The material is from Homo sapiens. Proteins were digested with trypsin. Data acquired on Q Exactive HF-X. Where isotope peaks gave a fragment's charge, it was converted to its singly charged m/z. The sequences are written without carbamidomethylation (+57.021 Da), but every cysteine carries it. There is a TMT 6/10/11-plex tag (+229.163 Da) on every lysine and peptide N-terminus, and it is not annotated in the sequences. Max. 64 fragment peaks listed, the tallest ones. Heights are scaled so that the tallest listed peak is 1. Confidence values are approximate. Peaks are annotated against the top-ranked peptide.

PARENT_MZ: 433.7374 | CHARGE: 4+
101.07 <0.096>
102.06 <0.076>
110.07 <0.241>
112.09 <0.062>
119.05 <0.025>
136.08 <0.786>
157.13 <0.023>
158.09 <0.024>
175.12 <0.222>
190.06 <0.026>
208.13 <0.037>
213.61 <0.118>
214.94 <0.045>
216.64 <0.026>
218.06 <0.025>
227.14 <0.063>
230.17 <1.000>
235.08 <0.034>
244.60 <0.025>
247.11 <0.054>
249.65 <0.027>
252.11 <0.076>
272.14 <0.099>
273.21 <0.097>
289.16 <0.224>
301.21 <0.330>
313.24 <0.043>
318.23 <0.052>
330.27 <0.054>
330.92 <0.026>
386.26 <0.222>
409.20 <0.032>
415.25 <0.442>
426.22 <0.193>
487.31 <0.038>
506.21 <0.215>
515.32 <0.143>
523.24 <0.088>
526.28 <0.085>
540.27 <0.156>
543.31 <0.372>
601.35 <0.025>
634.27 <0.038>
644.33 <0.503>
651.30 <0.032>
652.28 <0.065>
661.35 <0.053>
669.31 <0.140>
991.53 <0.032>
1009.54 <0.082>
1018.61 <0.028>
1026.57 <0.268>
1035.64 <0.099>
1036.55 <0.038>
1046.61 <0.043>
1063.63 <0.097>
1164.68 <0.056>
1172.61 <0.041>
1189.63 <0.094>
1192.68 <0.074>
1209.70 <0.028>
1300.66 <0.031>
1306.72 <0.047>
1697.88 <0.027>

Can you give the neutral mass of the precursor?
The value is 1730.920 Da, the product of (m/z − 1.00728) and 4.

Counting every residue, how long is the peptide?
Number of residues: 10.

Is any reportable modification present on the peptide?
Nope.

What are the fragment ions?
ion	m/z
y(1)	175.12
y(2)	289.16
y(3)	426.22
y(3)++	213.61
y(4)	540.27
y(5)	669.31
y(6)	1026.57
y(7)	1189.63
b(1)	301.21
b(2)	415.25
b(3)	543.31
b(5)	1063.63
b(6)	1192.68
b(7)	1306.72
y(1)-NH3	158.09
y(2)-NH3	272.14
y(3)-NH3	409.20
y(4)-NH3	523.24
y(5)-H2O	651.30
y(5)-NH3	652.28
y(6)-NH3	1009.54
y(7)-NH3	1172.61
y(8)-NH3	1300.66
b(3)-NH3	526.28
b(5)-NH3	1046.61
a(1)	273.21
a(3)	515.32
a(5)	1035.64
a(6)	1164.68
int(NH)	252.11
int(KE)	487.31
int(KEN)	601.35
immonium Q	101.07
immonium E	102.06
immonium H	110.07
immonium R-NH3	112.09
immonium Y	136.08
whole tag	230.17

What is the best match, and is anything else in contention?
ANQYKENHNR, 99%

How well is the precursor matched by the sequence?
m/z (calc) = 433.7377; error = -0.8 ppm.

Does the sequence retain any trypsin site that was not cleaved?
Missed sites: 1, after K5.